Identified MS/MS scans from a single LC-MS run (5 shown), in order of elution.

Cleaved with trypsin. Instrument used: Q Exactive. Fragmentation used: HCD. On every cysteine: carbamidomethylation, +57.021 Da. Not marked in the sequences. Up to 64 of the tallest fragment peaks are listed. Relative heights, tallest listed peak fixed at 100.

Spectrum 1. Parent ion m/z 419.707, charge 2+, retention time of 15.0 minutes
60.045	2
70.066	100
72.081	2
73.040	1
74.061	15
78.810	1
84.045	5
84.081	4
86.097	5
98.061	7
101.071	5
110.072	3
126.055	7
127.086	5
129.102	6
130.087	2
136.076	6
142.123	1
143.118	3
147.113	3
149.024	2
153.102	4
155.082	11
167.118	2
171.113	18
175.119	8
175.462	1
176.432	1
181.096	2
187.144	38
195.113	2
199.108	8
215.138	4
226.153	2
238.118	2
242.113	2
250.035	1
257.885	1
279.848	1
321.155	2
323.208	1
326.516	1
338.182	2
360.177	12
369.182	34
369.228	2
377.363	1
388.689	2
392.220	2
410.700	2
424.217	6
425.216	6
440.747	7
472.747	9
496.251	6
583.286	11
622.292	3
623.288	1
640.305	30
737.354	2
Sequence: TPGSASYR, very strong, 99%
Neutral mass: 837.399 Da
Interpreted peaks:
70.066	imm(P)
369.182	y7++
640.305	y6
171.113	a2
74.061	a1
360.177	y7-H2O++
583.286	y5
155.082	internal PG
199.108	b2
175.119	y1
425.216	y3
496.251	y4
136.076	imm(Y)
127.086	internal PG-CO
622.292	y6-H2O
238.118	b3-H2O
321.155	y2-NH3
181.096	b2-H2O
737.354	y7
242.113	internal PGS
338.182	y2
60.045	imm(S)
410.700	precursor-H2O++

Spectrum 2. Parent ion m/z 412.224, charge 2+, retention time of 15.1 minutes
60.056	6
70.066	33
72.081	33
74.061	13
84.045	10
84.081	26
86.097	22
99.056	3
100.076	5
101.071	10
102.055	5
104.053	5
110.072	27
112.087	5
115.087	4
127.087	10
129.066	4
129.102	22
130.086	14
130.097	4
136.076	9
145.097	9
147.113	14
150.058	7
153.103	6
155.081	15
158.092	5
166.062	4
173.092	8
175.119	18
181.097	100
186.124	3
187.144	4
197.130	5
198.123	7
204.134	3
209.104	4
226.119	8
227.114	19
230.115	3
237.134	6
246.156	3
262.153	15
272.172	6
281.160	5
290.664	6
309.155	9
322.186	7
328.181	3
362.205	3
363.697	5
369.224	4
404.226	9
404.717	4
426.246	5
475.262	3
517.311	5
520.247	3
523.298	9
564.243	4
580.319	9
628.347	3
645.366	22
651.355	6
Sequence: ATAGPGPPR, very strong, 98%
Neutral mass: 822.433 Da
Interpreted peaks:
70.066	imm(P)
175.119	y1
262.153	y5++
155.081	b2-H2O
74.061	imm(T)
145.097	a2
580.319	y6
523.298	y5
309.155	internal GPGP
226.119	b3-H2O
173.092	b2
290.664	y6++
272.172	y2
651.355	y7
426.246	y4
158.092	y1-NH3
112.087	imm(R-NH3)
369.224	y3
230.115	internal TAG

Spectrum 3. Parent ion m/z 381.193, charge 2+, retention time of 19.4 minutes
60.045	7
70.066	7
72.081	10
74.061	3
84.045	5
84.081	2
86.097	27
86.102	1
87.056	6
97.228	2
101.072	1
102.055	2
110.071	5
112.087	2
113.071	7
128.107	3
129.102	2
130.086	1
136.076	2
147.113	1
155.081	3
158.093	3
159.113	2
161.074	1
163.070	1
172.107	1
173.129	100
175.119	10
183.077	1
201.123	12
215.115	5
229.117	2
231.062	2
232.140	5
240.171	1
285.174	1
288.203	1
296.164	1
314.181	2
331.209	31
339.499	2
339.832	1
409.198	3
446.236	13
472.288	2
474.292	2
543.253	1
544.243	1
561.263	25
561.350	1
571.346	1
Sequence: SLDDVGR, strong, 85%
Neutral mass: 760.371 Da
Interpreted peaks:
173.129	a2
331.209	y3
86.097	imm(L/I)
561.263	y5
446.236	y4
201.123	b2
72.081	imm(V)
175.119	y1
60.045	a1
232.140	y2
215.115	y2-NH3
158.093	y1-NH3
112.087	imm(R-NH3)
231.062	internal DD
229.117	internal LD
314.181	y3-NH3
543.253	y5-H2O

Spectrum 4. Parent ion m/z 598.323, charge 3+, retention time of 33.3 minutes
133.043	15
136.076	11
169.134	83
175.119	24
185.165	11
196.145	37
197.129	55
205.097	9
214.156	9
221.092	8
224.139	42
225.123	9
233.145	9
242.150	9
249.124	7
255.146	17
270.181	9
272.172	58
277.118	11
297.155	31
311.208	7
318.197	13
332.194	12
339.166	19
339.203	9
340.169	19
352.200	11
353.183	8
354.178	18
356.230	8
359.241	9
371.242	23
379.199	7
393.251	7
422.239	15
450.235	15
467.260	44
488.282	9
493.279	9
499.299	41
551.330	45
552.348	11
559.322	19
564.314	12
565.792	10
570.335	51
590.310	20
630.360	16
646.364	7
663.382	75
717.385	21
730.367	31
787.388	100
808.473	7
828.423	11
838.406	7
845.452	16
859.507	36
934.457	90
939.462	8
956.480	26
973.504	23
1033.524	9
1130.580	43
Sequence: LGPAQPVPVFGCAQVPR, very strong, 99%
Neutral mass: 1791.947 Da
Interpreted peaks:
787.388	y7
934.457	y8
169.134	internal PV-CO
663.382	b7
272.172	y2
197.129	internal PV
570.335	y5
467.260	b5
1130.580	y10
499.299	y4
859.507	b9
297.155	internal PAQ
730.367	y6
175.119	y1
371.242	y3
354.178	internal GPAQ
255.146	y2-NH3
450.235	b5-NH3
133.043	imm(C(cam))
422.239	internal QPVP
564.314	b6
565.792	y10++
493.279	internal PAQPV
205.097	internal FG
1033.524	y9
339.203	b4
311.208	a4
393.251	internal PVPV

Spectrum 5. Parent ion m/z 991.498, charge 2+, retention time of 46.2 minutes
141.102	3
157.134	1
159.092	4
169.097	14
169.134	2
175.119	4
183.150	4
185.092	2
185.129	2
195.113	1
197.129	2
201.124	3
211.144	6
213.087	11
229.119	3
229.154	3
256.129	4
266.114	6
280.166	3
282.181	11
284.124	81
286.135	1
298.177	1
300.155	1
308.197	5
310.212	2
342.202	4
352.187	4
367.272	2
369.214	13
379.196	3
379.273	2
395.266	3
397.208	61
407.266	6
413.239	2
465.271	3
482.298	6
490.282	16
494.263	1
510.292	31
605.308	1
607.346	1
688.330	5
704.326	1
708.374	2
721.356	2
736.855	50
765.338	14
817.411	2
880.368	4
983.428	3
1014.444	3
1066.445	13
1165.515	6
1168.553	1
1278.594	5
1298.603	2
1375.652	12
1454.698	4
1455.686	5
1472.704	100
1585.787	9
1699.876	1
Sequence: DPALLPPLVWDCDALMR, very strong, 99%
Neutral mass: 1980.981 Da
Interpreted peaks:
1472.704	y12
284.124	b3
397.208	b4
736.855	y12++
510.292	b5
490.282	y4
765.338	y6
169.097	internal PA
1066.445	y8
369.214	a4
1375.652	y11
282.181	internal PAL
213.087	b2
1585.787	y13
407.266	internal PPLV
1165.515	y9
266.114	b3-H2O
482.298	a5
211.144	internal LP
1278.594	y10
1455.686	y12-NH3
308.197	internal LPP
688.330	y11++
256.129	a3
880.368	y7
175.119	y1
183.150	internal LP-CO
1454.698	y12-H2O
159.092	imm(W)
395.266	internal PALL
141.102	internal PA-CO
379.196	b4-H2O
708.374	internal PPLVWD
185.092	a2
185.129	internal AL
310.212	internal PLV
195.113	internal PP
607.346	b6
157.134	internal AL-CO
300.155	internal DAL
605.308	y5